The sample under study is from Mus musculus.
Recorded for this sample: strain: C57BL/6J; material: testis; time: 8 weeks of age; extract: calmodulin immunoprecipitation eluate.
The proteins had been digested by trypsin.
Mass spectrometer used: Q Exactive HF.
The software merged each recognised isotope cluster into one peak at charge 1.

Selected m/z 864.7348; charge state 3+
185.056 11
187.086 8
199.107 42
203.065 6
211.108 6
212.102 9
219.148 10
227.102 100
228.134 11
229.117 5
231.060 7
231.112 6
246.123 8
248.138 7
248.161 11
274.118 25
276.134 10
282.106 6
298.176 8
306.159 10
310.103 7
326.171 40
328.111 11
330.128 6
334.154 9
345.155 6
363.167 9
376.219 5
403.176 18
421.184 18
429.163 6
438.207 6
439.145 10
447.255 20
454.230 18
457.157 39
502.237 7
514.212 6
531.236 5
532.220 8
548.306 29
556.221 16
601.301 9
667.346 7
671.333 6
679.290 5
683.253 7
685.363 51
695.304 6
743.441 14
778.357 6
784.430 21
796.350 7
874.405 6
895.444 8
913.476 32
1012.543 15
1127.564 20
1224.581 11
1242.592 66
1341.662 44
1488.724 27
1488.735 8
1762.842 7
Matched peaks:
248.161	y2+
376.219	y3+
447.255	y4+
548.306	y5+
685.363	y6+
784.430	y7+
913.476	y8+
1012.543	y9+
1127.564	y10+
1242.592	y11+
1341.662	y12+
671.333	y12++
1488.735	y13+
231.060	b2+
328.111	b3+
457.157	b4+
556.221	b5+
667.346	y6-H2O+
1224.581	y11-H2O+
310.103	b3-H2O+
439.145	b4-H2O+
203.065	a2+
429.163	a4+
199.107	int. PE-CO
211.108	int. EV-H2O
227.102	int. PE
228.134	int. VQ
229.117	int. EV
246.123	int. SW-CO
248.138	int. QF-CO
274.118	int. SW
276.134	int. QF
306.159	int. WF-CO
326.171	int. PEV
330.128	int. VDD
334.154	int. WF
345.155	int. QFS-H2O
363.167	int. QFS
403.176	int. FSW-H2O
421.184	int. FSW
438.207	int. HTAQ
454.230	int. PEVQ
601.301	int. PEVQF
Peptide matches:
1) DDPEVQFSWFVDDVEVHTAQTK, 0.99
Modified residues: none; Molecular formula: C116H166N28O40; Precursor mass error: +0.4 ppm; Explained intensity: 82%; Observed mass: 2591.183 Da; Order not shown by the fragments: Q6-W9, T21-K22